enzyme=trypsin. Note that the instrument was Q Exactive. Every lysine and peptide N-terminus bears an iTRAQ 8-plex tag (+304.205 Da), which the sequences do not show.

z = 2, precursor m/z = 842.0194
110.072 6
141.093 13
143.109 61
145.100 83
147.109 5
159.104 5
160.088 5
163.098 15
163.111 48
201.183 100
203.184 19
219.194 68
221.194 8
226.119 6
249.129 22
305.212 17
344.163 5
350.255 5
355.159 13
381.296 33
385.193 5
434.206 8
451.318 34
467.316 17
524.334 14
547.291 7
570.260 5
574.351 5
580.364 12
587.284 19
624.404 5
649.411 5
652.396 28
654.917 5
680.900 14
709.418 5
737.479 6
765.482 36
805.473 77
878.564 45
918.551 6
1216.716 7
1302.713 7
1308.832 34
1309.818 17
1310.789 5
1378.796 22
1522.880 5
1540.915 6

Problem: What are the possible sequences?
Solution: IFSLLQPEK 0.90 / IFSLLPQEK 0.05

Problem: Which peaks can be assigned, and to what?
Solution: {"y_4": 805.473, "b_5": 878.564, "b_4": 765.482, "y_1": 451.318, "b_3": 652.396, "whole tag": 305.212, "QPE internal": 355.159, "y_2": 580.364, "y_5": 918.551, "a_3": 624.404}